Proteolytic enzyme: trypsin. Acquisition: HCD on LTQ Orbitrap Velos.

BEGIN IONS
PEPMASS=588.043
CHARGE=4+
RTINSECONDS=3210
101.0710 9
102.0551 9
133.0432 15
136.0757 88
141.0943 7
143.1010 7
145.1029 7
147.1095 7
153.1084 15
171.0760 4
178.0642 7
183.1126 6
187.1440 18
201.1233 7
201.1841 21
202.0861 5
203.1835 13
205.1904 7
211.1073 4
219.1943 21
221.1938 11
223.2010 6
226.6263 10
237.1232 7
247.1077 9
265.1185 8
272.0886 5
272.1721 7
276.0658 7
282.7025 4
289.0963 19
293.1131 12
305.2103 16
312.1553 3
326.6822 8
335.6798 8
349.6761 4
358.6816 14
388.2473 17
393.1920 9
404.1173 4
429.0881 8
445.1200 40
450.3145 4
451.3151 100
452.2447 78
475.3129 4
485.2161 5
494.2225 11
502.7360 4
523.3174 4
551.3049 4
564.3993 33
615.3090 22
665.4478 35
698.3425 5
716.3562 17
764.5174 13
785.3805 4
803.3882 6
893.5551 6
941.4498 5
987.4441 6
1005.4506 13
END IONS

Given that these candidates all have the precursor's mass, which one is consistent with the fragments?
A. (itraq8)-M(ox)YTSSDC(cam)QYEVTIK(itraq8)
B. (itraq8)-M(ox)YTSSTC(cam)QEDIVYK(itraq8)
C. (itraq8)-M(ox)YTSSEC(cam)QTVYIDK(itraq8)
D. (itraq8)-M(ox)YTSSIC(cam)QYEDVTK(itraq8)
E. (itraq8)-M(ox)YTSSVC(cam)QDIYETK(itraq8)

The answer is (itraq8)-M(ox)YTSSDC(cam)QYEVTIK(itraq8), option A. A count of matched b and y ions gives 11 for A, 5 for B, 5 for C, 5 for D and 5 for E.

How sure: 99%
Peak labels:
- imm. Q, 101.0710
- imm. E, 102.0551
- imm. C(cam), 133.0432
- imm. Y, 136.0757
- VT-H2O internal, 183.1126
- VT internal, 201.1233
- YT-CO internal, 237.1232
- YT-H2O internal, 247.1077
- YT internal, 265.1185
- DC(cam) internal, 276.0658
- y2^2, 282.7025
- C(cam)Q internal, 289.0963
- YE internal, 293.1131
- whole tag, 305.2103
- DC(cam)Q internal, 404.1173
- y1, 451.3151
- b1, 452.2447
- b2-CH4SO, 551.3049
- y2, 564.3993
- b2, 615.3090
- y3, 665.4478
- b3-H2O, 698.3425
- b3, 716.3562
- y4, 764.5174
- b4-H2O, 785.3805
- b4, 803.3882
- y5, 893.5551
- b6-CH4SO, 941.4498
- b6-H2O, 987.4441
- b6, 1005.4506